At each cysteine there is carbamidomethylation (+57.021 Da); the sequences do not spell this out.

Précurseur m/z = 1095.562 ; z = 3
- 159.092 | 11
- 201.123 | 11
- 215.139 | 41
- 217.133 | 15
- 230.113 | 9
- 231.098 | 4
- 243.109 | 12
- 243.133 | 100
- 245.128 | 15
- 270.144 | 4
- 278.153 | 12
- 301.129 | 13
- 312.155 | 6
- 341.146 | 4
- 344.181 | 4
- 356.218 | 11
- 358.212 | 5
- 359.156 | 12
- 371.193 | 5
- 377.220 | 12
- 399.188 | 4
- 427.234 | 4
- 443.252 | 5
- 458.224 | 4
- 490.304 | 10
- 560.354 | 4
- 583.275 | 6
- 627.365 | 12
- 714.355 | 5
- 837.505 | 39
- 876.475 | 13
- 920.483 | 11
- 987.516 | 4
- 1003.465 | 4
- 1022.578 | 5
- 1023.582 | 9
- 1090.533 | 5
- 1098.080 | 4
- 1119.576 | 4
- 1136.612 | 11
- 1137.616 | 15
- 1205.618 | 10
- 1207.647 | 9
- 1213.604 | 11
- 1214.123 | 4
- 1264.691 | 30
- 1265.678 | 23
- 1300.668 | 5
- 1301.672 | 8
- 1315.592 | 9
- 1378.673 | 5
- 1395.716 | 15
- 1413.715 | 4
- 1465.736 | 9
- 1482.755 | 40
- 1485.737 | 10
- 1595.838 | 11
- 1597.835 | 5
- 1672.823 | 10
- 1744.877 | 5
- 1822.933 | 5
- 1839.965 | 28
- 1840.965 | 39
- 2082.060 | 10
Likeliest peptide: IELSSTTQTEINQPFISMGANGQPLHLVMK, 99%
Modified residues: none | Theoretical neutral mass: 3283.6581 Da | Residues whose order the peaks leave open: I1-E2, S5-E10, N12-Q13, P14-F15, G22-Q23, P24-L25, M29-K30
Peak assignments:
m/z 243.133: b2+
m/z 215.139: a2+
m/z 1482.755: y14+
m/z 1840.965: y17+ iso1
m/z 837.505: y7+
m/z 1264.691: y12+
m/z 1839.965: y17+
m/z 1395.716: y13+
m/z 217.133: int. PF-CO
m/z 245.128: int. PF
m/z 1137.616: y10+ iso1
m/z 627.365: y5+
m/z 278.153: y2+
m/z 377.220: y3+
m/z 359.156: int. QTE
m/z 243.109: int. NQ
m/z 920.483: y17++
m/z 356.218: b3+
m/z 1595.838: y15+
m/z 1136.612: y10+
m/z 201.123: int. LS
m/z 490.304: y4+
m/z 1672.823: b15-NH3+
m/z 2082.060: y19+
m/z 1465.736: y14-NH3+
m/z 230.113: int. TQ
m/z 1207.647: y11+
m/z 1822.933: y17-NH3+
m/z 1022.578: y9+
m/z 443.252: b4+
m/z 358.212: int. PFI
m/z 1090.533: b10+
m/z 560.354: int. PLHLV
m/z 1098.080: y20++
m/z 458.224: int. TEIN
m/z 344.181: int. TEI
m/z 231.098: int. TE
m/z 341.146: int. QTE-H2O

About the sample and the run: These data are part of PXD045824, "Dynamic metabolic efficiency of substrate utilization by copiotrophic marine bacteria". Species listed for the study: Alteromonas macleodii and Ruegeria pomeroyi DSS-3. Proteolysis was carried out with trypsin. Instrument = Orbitrap Fusion.